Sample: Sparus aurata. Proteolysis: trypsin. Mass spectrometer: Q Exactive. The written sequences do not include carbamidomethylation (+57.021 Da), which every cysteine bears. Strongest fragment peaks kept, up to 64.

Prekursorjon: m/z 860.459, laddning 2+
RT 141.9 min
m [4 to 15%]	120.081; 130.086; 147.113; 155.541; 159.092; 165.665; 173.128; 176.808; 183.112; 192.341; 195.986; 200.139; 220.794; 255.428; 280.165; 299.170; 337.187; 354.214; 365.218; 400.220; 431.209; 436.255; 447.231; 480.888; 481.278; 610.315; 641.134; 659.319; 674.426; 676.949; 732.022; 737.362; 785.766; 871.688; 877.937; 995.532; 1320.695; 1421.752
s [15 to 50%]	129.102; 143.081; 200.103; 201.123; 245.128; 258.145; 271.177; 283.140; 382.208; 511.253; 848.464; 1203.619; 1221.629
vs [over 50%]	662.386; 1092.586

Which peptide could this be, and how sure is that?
{"AAGVTVEPFWPSLFAK": "99%"}

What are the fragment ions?
120.081  imm(F)
129.102  y1-H2O
130.086  y1-NH3
143.081  b2
147.113  y1
159.092  imm(W)
200.103  b3
200.139  y2-H2O
201.123  y2-NH3
245.128  int. PF
258.145  int. GVT
271.177  a4
299.170  b4
365.218  y3
382.208  b5-H2O
400.220  b5
431.209  int. PFW
481.278  b6-H2O
610.315  b7-H2O
662.386  y6
848.464  y7
995.532  y8
1092.586  y9
1203.619  y10-H2O
1221.629  y10
1320.695  y11
1421.752  y12